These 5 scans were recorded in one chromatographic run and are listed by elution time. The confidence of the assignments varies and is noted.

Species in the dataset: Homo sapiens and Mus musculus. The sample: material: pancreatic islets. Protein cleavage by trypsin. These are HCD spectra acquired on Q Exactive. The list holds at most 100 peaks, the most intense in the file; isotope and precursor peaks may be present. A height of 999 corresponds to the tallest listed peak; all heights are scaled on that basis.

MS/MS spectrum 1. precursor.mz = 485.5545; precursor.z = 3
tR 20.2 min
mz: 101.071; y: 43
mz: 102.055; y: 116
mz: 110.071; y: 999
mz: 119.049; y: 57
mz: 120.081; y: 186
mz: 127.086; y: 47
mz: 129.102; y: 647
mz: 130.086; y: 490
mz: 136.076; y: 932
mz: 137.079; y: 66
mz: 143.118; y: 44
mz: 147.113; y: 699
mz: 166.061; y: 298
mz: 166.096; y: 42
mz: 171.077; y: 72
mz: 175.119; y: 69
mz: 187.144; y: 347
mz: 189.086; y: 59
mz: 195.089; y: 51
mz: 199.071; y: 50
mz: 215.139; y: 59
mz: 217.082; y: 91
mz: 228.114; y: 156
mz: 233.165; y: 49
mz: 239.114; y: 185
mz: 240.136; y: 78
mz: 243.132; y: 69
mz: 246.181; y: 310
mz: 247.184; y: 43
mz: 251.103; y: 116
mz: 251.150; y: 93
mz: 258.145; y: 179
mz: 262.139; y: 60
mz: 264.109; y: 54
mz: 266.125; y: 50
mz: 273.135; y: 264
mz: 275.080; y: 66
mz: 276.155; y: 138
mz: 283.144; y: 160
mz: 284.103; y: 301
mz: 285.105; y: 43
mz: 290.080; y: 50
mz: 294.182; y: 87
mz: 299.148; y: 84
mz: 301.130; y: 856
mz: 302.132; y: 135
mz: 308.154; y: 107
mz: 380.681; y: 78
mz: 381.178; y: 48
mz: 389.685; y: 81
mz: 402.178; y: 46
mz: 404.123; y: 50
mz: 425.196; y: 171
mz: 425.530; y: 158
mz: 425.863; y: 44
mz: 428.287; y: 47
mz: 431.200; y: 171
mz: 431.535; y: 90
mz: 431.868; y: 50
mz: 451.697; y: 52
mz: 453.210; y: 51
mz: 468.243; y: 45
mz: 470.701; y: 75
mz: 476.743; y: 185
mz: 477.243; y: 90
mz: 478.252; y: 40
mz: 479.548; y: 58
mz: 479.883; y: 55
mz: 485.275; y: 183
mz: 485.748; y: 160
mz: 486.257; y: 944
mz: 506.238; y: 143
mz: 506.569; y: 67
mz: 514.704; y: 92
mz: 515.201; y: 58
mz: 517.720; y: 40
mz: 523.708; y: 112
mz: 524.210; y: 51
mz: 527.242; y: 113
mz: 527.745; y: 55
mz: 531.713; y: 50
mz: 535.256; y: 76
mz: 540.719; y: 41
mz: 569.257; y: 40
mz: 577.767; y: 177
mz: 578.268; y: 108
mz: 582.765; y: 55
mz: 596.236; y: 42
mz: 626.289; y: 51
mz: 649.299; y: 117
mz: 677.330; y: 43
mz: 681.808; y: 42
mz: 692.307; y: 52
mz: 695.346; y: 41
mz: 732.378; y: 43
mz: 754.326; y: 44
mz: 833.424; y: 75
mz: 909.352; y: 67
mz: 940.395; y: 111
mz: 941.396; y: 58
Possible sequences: {"YHTIN[-17.0265]GHNC[+57.0215]EVK": "70%"}
Fragment assignments: 102.055 = E immonium | 110.071 = H immonium | 129.102 = y1-H2O | 130.086 = y1-NH3 | 136.076 = Y immonium | 137.079 = Y immonium+i | 147.113 = y1 | 187.144 = int. TI-CO | 195.089 = int. GH | 215.139 = int. TI | 239.114 = int. HT | 246.181 = y2 | 247.184 = y2+i | 273.135 = a2 | 275.080 = int. NC[+57.0215] | 290.080 = int. C[+57.0215]E | 301.130 = b2 | 302.132 = b2+i | 402.178 = b3 | 404.123 = int. NC[+57.0215]E | 431.200 = y11^3 | 431.535 = y11^3+i | 431.868 = y11^3+2i | 451.697 = b8-H2O^2 | 470.701 = y8^2 | 479.548 = prec-H2O^3 | 479.883 = prec-H2O^3+i | 527.242 = y9^2 | 527.745 = y9^2+i | 531.713 = b9-H2O^2 | 535.256 = y4 | 540.719 = b9^2 | 569.257 = y10-NH3^2 | 577.767 = y10^2 | 578.268 = y10^2+i | 596.236 = b10-H2O^2 | 649.299 = y5 | 940.395 = y8 | 941.396 = y8+i

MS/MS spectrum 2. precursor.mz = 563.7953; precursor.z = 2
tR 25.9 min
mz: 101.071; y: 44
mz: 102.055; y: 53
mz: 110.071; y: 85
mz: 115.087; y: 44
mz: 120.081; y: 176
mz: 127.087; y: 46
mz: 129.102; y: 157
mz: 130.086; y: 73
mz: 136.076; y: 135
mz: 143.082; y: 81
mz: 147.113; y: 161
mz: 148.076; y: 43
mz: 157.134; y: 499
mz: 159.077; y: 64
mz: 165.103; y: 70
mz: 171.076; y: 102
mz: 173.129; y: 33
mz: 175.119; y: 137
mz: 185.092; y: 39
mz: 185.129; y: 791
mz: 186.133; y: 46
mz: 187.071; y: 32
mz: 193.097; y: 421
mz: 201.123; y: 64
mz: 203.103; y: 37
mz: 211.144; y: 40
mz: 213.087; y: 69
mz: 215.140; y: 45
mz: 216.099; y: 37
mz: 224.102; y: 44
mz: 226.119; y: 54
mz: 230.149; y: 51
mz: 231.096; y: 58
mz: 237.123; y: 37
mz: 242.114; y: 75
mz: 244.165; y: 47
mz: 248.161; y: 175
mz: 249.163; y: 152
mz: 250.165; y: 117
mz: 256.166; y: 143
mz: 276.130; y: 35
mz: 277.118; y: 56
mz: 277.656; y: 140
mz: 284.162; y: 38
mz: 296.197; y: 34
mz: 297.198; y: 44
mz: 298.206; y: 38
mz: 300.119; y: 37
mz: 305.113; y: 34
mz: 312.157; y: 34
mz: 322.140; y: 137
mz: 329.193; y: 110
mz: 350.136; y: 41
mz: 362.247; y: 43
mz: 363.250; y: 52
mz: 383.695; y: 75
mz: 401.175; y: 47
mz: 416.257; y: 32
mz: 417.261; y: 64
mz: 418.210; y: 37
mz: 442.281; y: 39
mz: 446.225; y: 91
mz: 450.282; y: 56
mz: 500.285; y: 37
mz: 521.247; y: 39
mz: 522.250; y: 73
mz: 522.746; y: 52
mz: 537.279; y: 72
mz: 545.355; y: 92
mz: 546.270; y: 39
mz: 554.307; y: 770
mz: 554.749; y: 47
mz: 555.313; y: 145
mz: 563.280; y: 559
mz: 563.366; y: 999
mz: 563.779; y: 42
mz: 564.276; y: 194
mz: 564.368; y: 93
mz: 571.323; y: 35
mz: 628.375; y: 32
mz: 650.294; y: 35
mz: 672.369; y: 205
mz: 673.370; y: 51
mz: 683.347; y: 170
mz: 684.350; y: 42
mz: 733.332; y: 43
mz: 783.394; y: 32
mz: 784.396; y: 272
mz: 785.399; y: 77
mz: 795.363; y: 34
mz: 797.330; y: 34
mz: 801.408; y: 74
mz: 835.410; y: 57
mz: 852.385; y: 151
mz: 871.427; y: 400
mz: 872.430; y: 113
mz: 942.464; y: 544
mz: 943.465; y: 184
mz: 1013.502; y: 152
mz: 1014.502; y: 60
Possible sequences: {"LAASTEPQGPR": "99%"}
Backbone bonds with an ion: 8 of 10
Fragment assignments: 101.071 = Q immonium | 102.055 = E immonium | 115.087 = int. AA-CO | 143.082 = int. AA | 157.134 = a2 | 159.077 = int. AS | 175.119 = y1 | 185.129 = b2 | 186.133 = b2+i | 203.103 = int. TE-CO | 213.087 = int. TE-H2O | 226.119 = int. PQ | 231.096 = int. TE | 256.166 = b3 | 277.656 = y5^2 | 329.193 = y3 | 383.695 = y7-H2O^2 | 537.279 = y5-NH3 | 554.307 = y5 | 555.313 = y5+i | 683.347 = y6 | 684.350 = y6+i | 784.396 = y7 | 785.399 = y7+i | 871.427 = y8 | 872.430 = y8+i | 942.464 = y9 | 943.465 = y9+i | 1013.502 = y10 | 1014.502 = y10+i

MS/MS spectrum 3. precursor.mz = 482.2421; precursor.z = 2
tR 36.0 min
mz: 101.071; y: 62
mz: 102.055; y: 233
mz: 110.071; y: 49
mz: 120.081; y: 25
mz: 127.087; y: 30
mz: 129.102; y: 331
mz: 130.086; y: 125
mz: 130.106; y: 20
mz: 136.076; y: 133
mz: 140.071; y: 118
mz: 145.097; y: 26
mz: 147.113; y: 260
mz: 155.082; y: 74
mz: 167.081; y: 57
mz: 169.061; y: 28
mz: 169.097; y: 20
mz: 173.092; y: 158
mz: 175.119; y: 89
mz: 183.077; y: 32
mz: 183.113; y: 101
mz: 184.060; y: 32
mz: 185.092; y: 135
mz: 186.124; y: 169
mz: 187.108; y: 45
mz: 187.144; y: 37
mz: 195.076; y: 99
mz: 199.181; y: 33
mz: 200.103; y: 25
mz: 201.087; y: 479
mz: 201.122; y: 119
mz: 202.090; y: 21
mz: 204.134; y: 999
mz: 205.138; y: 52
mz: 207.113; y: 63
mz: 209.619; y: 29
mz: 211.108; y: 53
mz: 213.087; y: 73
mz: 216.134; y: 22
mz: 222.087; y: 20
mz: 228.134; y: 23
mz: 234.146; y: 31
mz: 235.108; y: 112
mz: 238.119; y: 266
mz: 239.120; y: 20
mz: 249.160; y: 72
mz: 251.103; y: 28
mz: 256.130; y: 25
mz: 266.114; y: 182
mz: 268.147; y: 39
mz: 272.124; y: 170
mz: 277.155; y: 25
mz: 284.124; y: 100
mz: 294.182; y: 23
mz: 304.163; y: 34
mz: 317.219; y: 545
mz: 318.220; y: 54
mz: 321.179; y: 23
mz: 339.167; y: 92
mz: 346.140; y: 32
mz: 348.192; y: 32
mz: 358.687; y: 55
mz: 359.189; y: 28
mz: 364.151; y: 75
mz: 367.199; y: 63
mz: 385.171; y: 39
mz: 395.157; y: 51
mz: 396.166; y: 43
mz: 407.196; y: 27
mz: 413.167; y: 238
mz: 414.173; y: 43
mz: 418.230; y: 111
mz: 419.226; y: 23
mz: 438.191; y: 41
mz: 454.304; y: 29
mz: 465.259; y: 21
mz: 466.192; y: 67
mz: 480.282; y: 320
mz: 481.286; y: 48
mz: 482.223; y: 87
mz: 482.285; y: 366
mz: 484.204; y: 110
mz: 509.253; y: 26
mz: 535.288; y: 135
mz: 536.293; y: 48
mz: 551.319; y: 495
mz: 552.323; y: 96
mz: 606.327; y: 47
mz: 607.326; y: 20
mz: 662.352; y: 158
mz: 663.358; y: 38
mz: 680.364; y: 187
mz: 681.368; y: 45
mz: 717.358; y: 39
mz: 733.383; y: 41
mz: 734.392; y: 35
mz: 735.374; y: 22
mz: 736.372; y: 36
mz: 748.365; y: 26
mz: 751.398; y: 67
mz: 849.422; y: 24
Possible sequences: {"ET[-18.0106]AEAYLGK": "50%", "E[-18.0106]TAEAYLGK": "40%"}
Too few site-determining ions to place the modification firmly.
Fragment assignments, assuming the first: 102.055 = a1 | 127.087 = int. T[-18.0106]A-CO | 129.102 = y1-H2O | 130.086 = y1-NH3 | 130.106 = y1-H2O+i | 136.076 = Y immonium | 147.113 = y1 | 155.082 = int. T[-18.0106]A | 173.092 = int. AE-CO | 183.077 = int. AE-H2O | 185.092 = a2 | 186.124 = y2-H2O | 187.108 = y2-NH3 | 195.076 = b2-H2O | 201.087 = int. AE | 202.090 = int. AE+i | 204.134 = y2 | 205.138 = y2+i | 207.113 = int. AY-CO | 213.087 = b2 | 235.108 = int. AY | 249.160 = int. YL-CO | 256.130 = a3 | 266.114 = b3-H2O | 272.124 = int. AEA | 277.155 = int. YL | 284.124 = b3 | 317.219 = y3 | 318.220 = y3+i | 346.140 = int. EAY-H2O | 348.192 = int. AYL | 364.151 = int. EAY | 367.199 = y7-H2O^2 | 385.171 = a4 | 395.157 = b4-H2O | 413.167 = b4 | 414.173 = b4+i | 466.192 = b5-H2O | 480.282 = y4 | 481.286 = y4+i | 484.204 = b5 | 551.319 = y5 | 552.323 = y5+i | 662.352 = y6-H2O | 663.358 = y6-H2O+i | 680.364 = y6 | 681.368 = y6+i | 733.383 = y7-H2O | 734.392 = y7-H2O+i | 751.398 = y7

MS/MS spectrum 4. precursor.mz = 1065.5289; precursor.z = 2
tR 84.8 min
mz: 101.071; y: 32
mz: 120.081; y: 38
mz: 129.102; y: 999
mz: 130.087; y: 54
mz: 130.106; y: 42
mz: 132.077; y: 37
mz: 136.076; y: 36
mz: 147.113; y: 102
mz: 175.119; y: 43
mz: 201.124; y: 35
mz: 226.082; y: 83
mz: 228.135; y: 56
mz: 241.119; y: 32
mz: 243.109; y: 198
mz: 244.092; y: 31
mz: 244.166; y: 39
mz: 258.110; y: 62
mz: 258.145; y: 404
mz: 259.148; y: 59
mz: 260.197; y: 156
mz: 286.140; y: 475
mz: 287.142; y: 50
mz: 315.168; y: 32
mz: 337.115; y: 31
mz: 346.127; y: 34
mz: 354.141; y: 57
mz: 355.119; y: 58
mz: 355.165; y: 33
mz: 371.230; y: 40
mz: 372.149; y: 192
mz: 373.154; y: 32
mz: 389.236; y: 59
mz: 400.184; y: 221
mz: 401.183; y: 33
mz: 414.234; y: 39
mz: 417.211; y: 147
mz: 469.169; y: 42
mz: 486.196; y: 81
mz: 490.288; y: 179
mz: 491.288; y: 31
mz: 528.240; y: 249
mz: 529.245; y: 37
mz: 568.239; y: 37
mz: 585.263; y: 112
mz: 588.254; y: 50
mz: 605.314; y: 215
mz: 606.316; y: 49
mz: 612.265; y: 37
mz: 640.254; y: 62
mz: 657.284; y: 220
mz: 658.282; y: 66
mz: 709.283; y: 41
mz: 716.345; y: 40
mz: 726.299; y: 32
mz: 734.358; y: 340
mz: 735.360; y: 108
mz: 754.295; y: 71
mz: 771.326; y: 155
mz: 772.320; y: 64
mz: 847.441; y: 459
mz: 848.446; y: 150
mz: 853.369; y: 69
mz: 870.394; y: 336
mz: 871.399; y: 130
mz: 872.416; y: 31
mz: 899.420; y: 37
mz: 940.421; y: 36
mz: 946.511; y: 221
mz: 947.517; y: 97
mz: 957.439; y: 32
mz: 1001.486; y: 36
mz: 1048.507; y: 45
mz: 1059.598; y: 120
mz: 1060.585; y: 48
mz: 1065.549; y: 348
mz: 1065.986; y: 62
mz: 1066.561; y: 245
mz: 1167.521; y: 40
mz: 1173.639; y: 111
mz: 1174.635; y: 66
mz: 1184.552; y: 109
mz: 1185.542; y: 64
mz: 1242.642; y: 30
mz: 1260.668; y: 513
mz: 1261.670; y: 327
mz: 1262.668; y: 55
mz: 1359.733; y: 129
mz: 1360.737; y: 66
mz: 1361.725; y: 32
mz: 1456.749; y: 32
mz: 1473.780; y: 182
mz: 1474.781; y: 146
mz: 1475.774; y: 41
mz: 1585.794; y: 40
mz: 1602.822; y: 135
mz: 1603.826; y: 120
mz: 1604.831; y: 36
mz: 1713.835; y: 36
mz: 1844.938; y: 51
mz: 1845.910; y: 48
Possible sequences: {"VE[+57.0215]NQENVSNLVIEDTELK": "30%", "[+57.0215]-VENQENVSNLVIEDTELK": "25%"}
Too few site-determining ions to place the modification firmly.
Fragment assignments, assuming the first: 101.071 = Q immonium | 129.102 = y1-H2O | 130.087 = y1-NH3 | 130.106 = y1-H2O+i | 147.113 = y1 | 226.082 = int. EN-H2O | 228.135 = int. NL | 243.109 = int. NQ | 244.092 = int. EN | 258.110 = int. QE | 258.145 = a2 | 259.148 = a2+i | 260.197 = y2 | 286.140 = b2 | 287.142 = b2+i | 315.168 = int. SNL | 346.127 = int. EDT | 354.141 = int. NQE-H2O | 371.230 = y3-H2O | 372.149 = int. NQE | 373.154 = int. NQE+i | 389.236 = y3 | 400.184 = b3 | 401.183 = b3+i | 414.234 = int. VSNL | 486.196 = int. NQEN | 490.288 = y4 | 491.288 = y4+i | 528.240 = b4 | 529.245 = b4+i | 605.314 = y5 | 606.316 = y5+i | 640.254 = b5-NH3 | 657.284 = b5 | 658.282 = b5+i | 716.345 = y6-H2O | 734.358 = y6 | 735.360 = y6+i | 754.295 = b6-NH3 | 771.326 = b6 | 847.441 = y7 | 848.446 = y7+i | 853.369 = b7-NH3 | 870.394 = b7 | 871.399 = b7+i | 946.511 = y8 | 947.517 = y8+i | 957.439 = b8 | 1059.598 = y9 | 1167.521 = b10-NH3 | 1173.639 = y10 | 1174.635 = y10+i | 1184.552 = b10 | 1260.668 = y11 | 1261.670 = y11+i | 1262.668 = y11+2i | 1359.733 = y12 | 1360.737 = y12+i | 1456.749 = y13-NH3 | 1473.780 = y13 | 1474.781 = y13+i | 1475.774 = y13+2i | 1585.794 = y14-NH3 | 1602.822 = y14 | 1603.826 = y14+i | 1604.831 = y14+2i | 1713.835 = y15-NH3 | 1844.938 = y16

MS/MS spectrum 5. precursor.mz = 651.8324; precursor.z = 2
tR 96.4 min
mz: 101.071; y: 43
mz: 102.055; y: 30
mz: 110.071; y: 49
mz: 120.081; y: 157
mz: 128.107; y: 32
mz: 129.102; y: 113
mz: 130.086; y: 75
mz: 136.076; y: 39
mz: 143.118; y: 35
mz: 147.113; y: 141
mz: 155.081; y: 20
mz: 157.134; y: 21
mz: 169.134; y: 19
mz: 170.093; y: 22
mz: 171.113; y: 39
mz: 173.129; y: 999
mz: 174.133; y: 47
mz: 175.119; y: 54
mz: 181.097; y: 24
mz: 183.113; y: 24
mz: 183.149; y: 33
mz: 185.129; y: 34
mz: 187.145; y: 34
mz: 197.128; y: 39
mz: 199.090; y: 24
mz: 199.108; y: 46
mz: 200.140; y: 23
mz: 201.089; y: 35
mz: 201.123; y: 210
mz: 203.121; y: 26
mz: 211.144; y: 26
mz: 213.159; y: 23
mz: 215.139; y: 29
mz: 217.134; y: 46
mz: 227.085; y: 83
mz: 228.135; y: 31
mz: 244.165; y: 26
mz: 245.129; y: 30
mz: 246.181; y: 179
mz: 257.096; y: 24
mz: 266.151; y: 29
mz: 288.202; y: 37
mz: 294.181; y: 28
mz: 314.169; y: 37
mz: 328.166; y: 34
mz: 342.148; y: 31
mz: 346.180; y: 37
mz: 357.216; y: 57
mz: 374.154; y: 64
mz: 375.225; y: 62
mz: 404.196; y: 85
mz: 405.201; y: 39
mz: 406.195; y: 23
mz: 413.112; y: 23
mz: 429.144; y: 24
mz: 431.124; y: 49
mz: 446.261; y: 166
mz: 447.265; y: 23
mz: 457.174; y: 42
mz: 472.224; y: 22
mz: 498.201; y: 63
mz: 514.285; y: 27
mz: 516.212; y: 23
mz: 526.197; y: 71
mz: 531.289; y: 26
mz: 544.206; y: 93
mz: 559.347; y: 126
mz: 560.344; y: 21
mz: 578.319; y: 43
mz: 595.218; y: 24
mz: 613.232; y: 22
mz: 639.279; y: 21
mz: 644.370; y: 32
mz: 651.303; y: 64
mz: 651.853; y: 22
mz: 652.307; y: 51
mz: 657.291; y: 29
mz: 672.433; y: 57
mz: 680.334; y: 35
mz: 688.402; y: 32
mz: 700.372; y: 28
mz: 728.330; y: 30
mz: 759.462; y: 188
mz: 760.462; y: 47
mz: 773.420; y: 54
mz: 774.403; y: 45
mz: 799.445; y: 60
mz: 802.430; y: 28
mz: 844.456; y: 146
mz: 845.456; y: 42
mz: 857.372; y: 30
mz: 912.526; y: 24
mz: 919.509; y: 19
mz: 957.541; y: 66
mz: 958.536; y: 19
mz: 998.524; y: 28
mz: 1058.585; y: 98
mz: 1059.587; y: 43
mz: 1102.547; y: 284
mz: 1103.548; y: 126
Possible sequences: {"SLD[-18.0106]MDSIIAEVK": "50%", "SLDMD[-18.0106]SIIAEVK": "40%"}
Too few site-determining ions to place the modification firmly.
Fragment assignments, assuming the first: 102.055 = E immonium | 129.102 = y1-H2O | 130.086 = y1-NH3 | 147.113 = y1 | 157.134 = int. IA-CO | 173.129 = a2 | 174.133 = a2+i | 183.113 = b2-H2O | 185.129 = int. IA | 201.089 = int. AE | 201.123 = b2 | 246.181 = y2 | 314.169 = int. IAE | 342.148 = int. LD[-18.0106]M | 357.216 = y3-H2O | 375.225 = y3 | 431.124 = int. D[-18.0106]MDS | 446.261 = y4 | 447.265 = y4+i | 457.174 = int. LD[-18.0106]MD | 516.212 = a5 | 526.197 = b5-H2O | 544.206 = b5 | 559.347 = y5 | 613.232 = b6-H2O | 672.433 = y6 | 759.462 = y7 | 760.462 = y7+i | 1102.547 = y10 | 1103.548 = y10+i